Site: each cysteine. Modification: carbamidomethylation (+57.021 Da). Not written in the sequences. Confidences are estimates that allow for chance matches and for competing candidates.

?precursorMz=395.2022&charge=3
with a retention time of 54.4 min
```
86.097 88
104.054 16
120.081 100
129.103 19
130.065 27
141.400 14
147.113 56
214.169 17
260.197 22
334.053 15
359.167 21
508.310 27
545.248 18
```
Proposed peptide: SRDWMFTIK
Confidence in the match: 99%
PTMs: none
Explained intensity: 83%
Backbone bonds with an ion: 5 of 8
Observed mass: 1182.585 Da
Order taken from the database: S1-D3, F6-T7
Peak assignments: 147.113 -> y1 | 260.197 -> y2 | 508.310 -> y4 | 359.167 -> b3 | 545.248 -> b4 | 129.103 -> y1-H2O | 86.097 -> L/I immonium | 104.054 -> M immonium | 120.081 -> F immonium

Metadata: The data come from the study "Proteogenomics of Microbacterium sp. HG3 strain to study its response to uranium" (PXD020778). The sample under study is from Microbacterium sp. Conditions of this sample: strain: HG3. Protein cleavage by trypsin. Acquisition instrument: Q Exactive HF.